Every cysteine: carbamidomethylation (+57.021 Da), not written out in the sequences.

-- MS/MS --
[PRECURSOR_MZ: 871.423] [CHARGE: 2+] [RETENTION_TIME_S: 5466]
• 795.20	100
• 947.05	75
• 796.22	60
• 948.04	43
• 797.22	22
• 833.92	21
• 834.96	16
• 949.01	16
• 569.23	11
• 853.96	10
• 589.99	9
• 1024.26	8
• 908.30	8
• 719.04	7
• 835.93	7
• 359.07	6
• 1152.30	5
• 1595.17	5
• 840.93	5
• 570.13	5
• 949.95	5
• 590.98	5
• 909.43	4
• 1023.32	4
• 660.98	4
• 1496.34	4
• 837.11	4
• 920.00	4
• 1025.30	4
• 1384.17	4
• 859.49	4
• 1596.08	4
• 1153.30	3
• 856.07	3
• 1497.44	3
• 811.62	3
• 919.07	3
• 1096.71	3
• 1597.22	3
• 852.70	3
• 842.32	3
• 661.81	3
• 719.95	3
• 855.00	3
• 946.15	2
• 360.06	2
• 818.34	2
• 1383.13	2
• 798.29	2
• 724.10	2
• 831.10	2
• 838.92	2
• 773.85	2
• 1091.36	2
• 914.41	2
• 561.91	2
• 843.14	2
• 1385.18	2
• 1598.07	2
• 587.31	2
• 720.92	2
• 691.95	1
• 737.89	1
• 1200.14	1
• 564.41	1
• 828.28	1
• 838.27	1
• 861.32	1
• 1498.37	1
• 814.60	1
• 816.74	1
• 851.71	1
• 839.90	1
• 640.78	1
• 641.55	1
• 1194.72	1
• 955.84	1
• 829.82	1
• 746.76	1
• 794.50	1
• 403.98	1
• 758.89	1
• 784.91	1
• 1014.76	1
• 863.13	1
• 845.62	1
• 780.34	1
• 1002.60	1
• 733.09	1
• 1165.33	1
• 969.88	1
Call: (+42.01)-MDDWEDIPEPLLVK (firm)
Elemental formula: C79H120N16O26S
Theoretical neutral mass: 1740.8280 Da
Bond coverage: 7 of 13
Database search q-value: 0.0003
Residues whose order the peaks leave open: M1-W4, P8-E9, P10-L11, V13-K14
Fragment matches: y3 359.07, y5 569.23, y5 M+1 570.13, b4 589.99, b4 M+1 590.98, b5 719.04, b5 M+1 719.95, y7 795.20, y7 M+1 796.22, b6 833.92, y8 908.30, y8 M+1 909.43, a7 919.07, b7 947.05, b7 M+1 948.04, y9 1023.32, y10 1152.30, y10 M+1 1153.30, b11 1383.13, b12 1496.34, b12 M+1 1497.44

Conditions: The enzyme used for digestion was trypsin. Dissociation method: CID. Fragment masses are of low resolution, good to about 0.5 m/z.